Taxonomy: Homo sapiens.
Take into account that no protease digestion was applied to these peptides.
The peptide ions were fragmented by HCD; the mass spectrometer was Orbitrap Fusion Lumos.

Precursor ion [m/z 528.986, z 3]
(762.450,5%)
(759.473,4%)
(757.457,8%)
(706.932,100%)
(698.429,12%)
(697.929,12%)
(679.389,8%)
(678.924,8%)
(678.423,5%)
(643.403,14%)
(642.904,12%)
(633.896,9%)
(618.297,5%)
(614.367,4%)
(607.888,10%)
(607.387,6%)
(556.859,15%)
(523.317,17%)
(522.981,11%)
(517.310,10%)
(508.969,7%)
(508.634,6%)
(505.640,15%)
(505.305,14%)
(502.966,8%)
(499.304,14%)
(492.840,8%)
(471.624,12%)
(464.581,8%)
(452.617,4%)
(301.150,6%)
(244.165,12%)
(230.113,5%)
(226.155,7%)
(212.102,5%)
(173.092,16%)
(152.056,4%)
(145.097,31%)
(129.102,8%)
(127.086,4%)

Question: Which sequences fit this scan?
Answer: ATGAATPKKSAKKTPK
Conf.: 0.99

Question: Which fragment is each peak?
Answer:
ion	m/z
y1-H2O	129.102
a2	145.097
b2	173.092
b3-H2O	212.102
y2-H2O	226.155
b3	230.113
y2	244.165
b4	301.150
y13+++	452.617
y14+++	471.624
y15+++	505.305
y15+++ iso1	505.640
p-H2O+++	522.981
p-H2O+++ iso1	523.317
y10++	556.859
y11++	607.387
y12-H2O++	633.896
y12++	642.904
y12++ iso1	643.403
y13++	678.423
y13++ iso1	678.924
y14-H2O++	697.929
y14-H2O++ iso1	698.429
y14++	706.932
y15++	757.457
y7	759.473